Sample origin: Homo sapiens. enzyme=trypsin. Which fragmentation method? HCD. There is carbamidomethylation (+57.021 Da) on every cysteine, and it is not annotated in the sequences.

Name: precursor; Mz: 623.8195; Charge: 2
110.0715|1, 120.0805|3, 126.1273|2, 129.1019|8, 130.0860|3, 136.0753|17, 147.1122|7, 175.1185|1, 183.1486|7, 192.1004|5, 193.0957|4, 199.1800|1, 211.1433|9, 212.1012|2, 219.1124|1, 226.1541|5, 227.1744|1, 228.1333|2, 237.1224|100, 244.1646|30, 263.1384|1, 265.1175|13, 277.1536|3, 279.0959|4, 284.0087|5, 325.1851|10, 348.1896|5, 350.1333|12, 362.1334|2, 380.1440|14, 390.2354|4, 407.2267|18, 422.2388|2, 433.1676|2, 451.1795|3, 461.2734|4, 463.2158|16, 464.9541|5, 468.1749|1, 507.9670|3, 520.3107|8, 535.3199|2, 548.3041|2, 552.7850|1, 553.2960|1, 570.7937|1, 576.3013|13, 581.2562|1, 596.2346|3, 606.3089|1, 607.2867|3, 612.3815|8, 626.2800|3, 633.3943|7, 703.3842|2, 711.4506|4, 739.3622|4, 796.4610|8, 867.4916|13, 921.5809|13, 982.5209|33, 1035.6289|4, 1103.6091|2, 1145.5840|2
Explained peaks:
147.1122	y(1)
244.1646	y(2)
407.2267	y(3)
520.3107	y(4)
633.3943	y(5)
796.4610	y(6)
867.4916	y(7)
982.5209	y(8)
1145.5840	y(9)
265.1175	b(2)
380.1440	b(3)
451.1795	b(4)
129.1019	y(1)-18
130.0860	y(1)-17
226.1541	y(2)-18
362.1334	b(3)-18
433.1676	b(4)-18
596.2346	b(5)-18
237.1224	a(2)
199.1800	int. IL-28
227.1744	int. IL
277.1536	int. YI
279.0959	int. YD
348.1896	int. AYI
350.1333	int. YDA
390.2354	int. YIL
461.2734	int. AYIL
463.2158	int. DAYI
553.2960	int. YILY
136.0753	imm(Y)
Rank 1: TYDAYILYPK, probability 99%
Theoretical neutral mass: 1245.6281 Da
Precursor mass error: -3.0 ppm
Explained intensity: 73%
From protein: Interleukin-1 receptor type 1 (IL1R1, P14778)
Location: 384-393
Organism: Homo sapiens
Observed mass: 1245.624 Da